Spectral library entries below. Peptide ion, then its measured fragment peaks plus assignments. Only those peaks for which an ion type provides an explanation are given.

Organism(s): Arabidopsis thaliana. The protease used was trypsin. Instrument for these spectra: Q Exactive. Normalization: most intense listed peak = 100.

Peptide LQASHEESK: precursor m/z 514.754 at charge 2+
898.387:8 y8-NH3
787.357:28 y7
716.326:10 y6
629.295:7 y5
492.229:8 y4
474.221:4 y4-H2O
449.700:11 y8-NH3++
449.209:7 y8-H2O++
425.178:6 int(ASHE)
363.189:4 y3
345.177:2 y3-H2O
296.135:6 int(ASH)
278.124:1 int(ASH-H2O)
267.109:7 int(HE)
242.150:19 b2
234.145:14 y2
225.123:9 b2-NH3
225.098:5 int(SH)
147.113:7 y1
130.086:6 y1-NH3
129.102:24 y1-H2O
110.072:18 imm H
101.071:5 imm Q
86.097:100 imm L/I
84.082:31 imm K-NH3
84.045:1 imm E-H2O
Assignment confidence: 99%

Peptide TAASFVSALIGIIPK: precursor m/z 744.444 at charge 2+
1010.668:11 y10
911.587:17 y9
824.555:3 y8
753.513:3 y7
640.436:2 y6
527.355:21 y5
460.218:9 b5-H2O
405.211:2 int(ASFV)
397.282:2 int(LIGI)
385.242:2 int(SALI)
357.249:25 y3
355.232:5 int(ALIG)
331.163:4 b4
313.151:24 b4-H2O
284.196:18 int(LIG)
272.159:11 int(SAL)
247.143:2 int(FV)
244.165:94 y2
244.129:23 b3
235.107:7 int(SF)
227.175:4 int(LI)
226.154:14 y2-H2O
219.148:5 int(FV-CO)
211.143:4 int(IP)
207.112:9 int(SF-CO)
199.181:3 int(LI-CO)
173.092:100 b2
159.076:8 int(AS)
147.113:16 y1
145.097:71 a2
130.086:6 y1-NH3
129.102:20 y1-H2O
120.081:76 imm F
Assignment confidence: 99%